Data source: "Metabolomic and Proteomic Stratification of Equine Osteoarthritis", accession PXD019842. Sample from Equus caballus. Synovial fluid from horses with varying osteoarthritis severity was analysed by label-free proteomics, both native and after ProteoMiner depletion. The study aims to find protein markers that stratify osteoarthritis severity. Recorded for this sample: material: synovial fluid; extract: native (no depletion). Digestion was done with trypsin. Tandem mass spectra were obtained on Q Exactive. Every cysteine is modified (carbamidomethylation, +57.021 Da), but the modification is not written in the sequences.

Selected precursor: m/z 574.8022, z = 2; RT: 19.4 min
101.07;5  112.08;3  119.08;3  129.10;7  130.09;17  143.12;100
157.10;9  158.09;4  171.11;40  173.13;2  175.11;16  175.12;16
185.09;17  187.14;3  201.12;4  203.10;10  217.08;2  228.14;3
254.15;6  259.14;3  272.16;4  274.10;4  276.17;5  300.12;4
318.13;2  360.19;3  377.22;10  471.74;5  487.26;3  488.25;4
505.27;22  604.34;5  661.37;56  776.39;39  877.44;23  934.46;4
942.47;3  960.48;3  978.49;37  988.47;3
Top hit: AVTTDGVQTTR
Estimated confidence: secure
Modified residues: none
Chemical formula: C46H81N15O19
Calculated monoisotopic mass: 1147.5833 Da
Matched intensity: 92%
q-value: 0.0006
Termini: one end was not made by the enzyme
Order taken from the database: A1-V2
Fragment annotation: y1 +R (175.12); y2 +T (276.17); y3 +T (377.22); y4 +Q (505.27); y5 +V (604.34); y6 +G (661.37); y7 +D (776.39); y8 +T (877.44); y9 +T (978.49); b2 +AV (171.11); b3 +T (272.16); y1-NH3 (158.09); y2-NH3 (259.14); y3-NH3 (360.19); y4-H2O (487.26); y4-NH3 (488.25); y9-H2O (960.48); b3-H2O (254.15); a2 (143.12); internal GV-CO (129.10); internal GV (157.10); internal VT-CO (173.13); internal TT-CO (175.11); internal TT-H2O (185.09); internal VT (201.12); internal TT (203.10); internal TD (217.08); internal VQ (228.14); internal TDG (274.10); internal TTD-H2O (300.12); internal TTD (318.13); immonium Q (101.07)